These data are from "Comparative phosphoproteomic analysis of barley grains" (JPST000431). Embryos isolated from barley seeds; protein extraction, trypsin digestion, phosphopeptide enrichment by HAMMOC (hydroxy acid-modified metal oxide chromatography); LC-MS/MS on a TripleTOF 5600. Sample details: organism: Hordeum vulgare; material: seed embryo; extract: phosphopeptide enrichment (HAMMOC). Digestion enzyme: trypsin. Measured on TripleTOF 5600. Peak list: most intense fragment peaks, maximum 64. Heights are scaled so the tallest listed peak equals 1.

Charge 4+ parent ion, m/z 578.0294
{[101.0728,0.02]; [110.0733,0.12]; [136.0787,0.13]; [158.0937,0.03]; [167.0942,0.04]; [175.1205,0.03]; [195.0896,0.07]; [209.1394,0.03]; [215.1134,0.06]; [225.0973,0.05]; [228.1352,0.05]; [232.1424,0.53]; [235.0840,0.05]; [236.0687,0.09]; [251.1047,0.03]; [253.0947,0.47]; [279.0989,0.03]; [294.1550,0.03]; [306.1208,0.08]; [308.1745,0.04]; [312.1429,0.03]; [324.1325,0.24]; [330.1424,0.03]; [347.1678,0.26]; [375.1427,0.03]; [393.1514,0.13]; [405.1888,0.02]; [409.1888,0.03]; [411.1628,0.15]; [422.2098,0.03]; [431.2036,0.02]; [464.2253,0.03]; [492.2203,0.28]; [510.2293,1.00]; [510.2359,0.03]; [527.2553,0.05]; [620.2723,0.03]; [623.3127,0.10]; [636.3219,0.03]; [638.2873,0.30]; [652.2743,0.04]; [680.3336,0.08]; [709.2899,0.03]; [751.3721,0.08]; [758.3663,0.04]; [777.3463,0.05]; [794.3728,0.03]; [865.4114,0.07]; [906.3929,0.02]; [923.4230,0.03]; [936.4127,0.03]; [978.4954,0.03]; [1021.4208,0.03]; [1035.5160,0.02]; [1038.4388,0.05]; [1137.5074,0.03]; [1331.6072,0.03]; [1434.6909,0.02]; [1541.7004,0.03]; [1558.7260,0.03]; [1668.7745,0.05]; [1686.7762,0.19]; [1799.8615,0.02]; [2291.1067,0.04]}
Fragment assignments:
  175.1205 y1 +R
  232.1424 y2 +G
  347.1678 y3 +D
  623.3127 y5 +LY
  680.3336 y6 +G
  794.3728 y7 +N
  923.4230 y8 +E
  1038.4388 y9 +D
  1137.5074 y10 +V
  1331.6072 y12 +GH
  1558.7260 y14 +NI
  253.0947 b2 +DH
  324.1325 b3 +A
  411.1628 b4 +S
  510.2293 b5 +V
  638.2873 b6 +Q
  751.3721 b7 +I
  865.4114 b8 +N
  978.4954 b9 +I
  1035.5160 b10 +G
  636.3219 b12²⁺ +HV
  758.3663 b14²⁺ +DE
  1686.7762 b16 +NG
  1799.8615 b17 +L
  158.0937 y1-NH3
  215.1134 y2-NH3
  330.1424 y3-NH3
  777.3463 y7-NH3
  906.3929 y8-NH3
  1021.4208 y9-NH3
  1541.7004 y14-NH3
  235.0840 b2-H2O
  306.1208 b3-H2O
  393.1514 b4-H2O
  492.2203 b5-H2O
  620.2723 b6-H2O
  1668.7745 b16-H2O
  225.0973 a2
  228.1352 int VQ
  279.0989 int YD
  294.1550 int GHV
  110.0733 imm(H)
Interpretation: DHASVQINIGHVDENGLYDGR
Reliability: 0.99
Calculated monoisotopic mass: 2308.0832 Da
Mass error: +2.3 ppm
Intensity explained: 85%
Bond coverage: 19 of 20
Observed mass: 2308.088 Da